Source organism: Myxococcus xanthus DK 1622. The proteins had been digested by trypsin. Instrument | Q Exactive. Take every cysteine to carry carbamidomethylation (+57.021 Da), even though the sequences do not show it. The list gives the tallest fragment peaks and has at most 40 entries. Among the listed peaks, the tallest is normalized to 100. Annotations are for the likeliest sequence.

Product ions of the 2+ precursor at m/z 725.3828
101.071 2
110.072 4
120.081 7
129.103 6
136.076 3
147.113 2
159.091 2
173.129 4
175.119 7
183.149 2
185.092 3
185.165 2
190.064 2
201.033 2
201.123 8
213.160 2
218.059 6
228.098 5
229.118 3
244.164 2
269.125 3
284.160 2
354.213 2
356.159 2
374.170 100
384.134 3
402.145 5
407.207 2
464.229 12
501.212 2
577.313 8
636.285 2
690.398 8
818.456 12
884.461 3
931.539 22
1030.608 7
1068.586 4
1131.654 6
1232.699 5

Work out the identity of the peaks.
175.119	y1+
407.207	y3+
464.229	y4+
577.313	y5+
690.398	y6+
818.456	y7+
931.539	y8+
1030.608	y9+
1131.654	y10+
1232.699	y11+
218.059	b2+
402.145	b4-H2O+
501.212	b5-H2O+
190.064	a2+
101.071	Imm-Q

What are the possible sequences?
- GCTTVLQLIGTMR (99%)